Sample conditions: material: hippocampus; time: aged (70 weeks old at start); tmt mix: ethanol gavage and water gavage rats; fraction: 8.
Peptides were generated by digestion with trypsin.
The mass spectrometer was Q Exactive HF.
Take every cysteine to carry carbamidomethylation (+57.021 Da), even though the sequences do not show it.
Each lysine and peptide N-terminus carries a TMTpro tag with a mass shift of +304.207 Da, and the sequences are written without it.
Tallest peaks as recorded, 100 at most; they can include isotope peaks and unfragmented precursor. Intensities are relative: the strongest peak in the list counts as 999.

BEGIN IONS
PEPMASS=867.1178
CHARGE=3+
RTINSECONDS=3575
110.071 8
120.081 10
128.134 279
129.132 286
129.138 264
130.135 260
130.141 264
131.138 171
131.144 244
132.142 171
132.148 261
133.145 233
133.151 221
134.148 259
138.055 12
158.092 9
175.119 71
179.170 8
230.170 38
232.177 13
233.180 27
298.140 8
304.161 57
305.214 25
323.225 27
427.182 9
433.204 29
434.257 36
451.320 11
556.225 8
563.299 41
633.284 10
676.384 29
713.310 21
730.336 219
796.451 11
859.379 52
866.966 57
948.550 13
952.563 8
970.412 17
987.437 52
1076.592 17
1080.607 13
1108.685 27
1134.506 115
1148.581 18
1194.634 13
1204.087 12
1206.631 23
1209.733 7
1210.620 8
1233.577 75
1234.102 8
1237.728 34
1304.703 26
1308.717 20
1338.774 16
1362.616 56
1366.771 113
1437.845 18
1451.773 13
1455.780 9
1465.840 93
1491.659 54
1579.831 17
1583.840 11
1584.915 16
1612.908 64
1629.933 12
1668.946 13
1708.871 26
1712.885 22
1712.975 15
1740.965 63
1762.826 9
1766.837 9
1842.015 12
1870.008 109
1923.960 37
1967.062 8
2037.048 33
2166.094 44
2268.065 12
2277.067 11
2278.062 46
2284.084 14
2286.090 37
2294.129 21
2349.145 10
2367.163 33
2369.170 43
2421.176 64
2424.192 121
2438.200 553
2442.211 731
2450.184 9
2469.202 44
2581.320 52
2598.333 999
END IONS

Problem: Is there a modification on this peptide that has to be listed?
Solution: No.

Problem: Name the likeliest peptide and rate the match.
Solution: EEIKEEVFQEPAEEER
How sure: very high, 99%
Alternatives: -

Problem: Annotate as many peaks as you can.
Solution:
175.119	y1
304.161	y2
433.204	y3
633.284	y5
730.336	y6
859.379	y7
987.437	y8
1134.506	y9
1233.577	y10
1362.616	y11
1491.659	y12
1923.960	y13
2037.048	y14
2166.094	y15
434.257	b1
563.299	b2
676.384	b3
1108.685	b4
1237.728	b5
1366.771	b6
1465.840	b7
1612.908	b8
1740.965	b9
1870.008	b10
1967.062	b11
158.092	y1-NH3
713.310	y6-NH3
970.412	y8-NH3
1209.733	a5
1338.774	a6
1437.845	a7
1584.915	a8
1712.975	a9
1842.015	a10
298.140	int. EPA
427.182	int. EPAE
556.225	int. PAEEE
120.081	imm F
305.214	whole tag
128.134	reporter ion
129.132	reporter ion
129.138	reporter ion
130.135	reporter ion
130.141	reporter ion
131.138	reporter ion
131.144	reporter ion
132.142	reporter ion
132.148	reporter ion
133.145	reporter ion
133.151	reporter ion
134.148	reporter ion

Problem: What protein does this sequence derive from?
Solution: RNA binding motif protein 27 (Rbm27, A0ABK0L4J7), residues 96 to 111.